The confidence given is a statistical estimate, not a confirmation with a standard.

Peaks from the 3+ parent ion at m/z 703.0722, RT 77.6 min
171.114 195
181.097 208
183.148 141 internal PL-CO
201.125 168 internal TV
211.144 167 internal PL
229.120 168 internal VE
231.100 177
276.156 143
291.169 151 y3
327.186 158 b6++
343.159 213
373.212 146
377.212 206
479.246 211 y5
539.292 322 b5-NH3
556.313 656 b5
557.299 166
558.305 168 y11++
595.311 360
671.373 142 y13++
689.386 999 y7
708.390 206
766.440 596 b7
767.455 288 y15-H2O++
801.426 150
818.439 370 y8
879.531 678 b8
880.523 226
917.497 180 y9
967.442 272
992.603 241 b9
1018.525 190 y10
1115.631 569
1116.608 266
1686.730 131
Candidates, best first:
1) KAEINPLILPTVEPLSTSGK (high)
PTMs: none; Formula: C95H163N23O30; Bonds covered: 11 of 19; Protein match: Immunoglobulin A1 protease (iga, Q97QP7); Residues: 1126-1145; Taxon: Streptococcus pneumoniae

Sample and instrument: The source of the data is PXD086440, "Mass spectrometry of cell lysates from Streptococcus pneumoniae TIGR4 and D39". Species in the dataset: Streptococcus pneumoniae TIGR4 and Streptococcus pneumoniae D39. Experimental condition: strain: TIGR4; genotype: wild type; material: cell lysate; extract: size-exclusion fractions 4-5, >10 kDa, SDS-PAGE band. Protease for the digest: trypsin. Measurements were performed with Q Exactive HF as the instrument.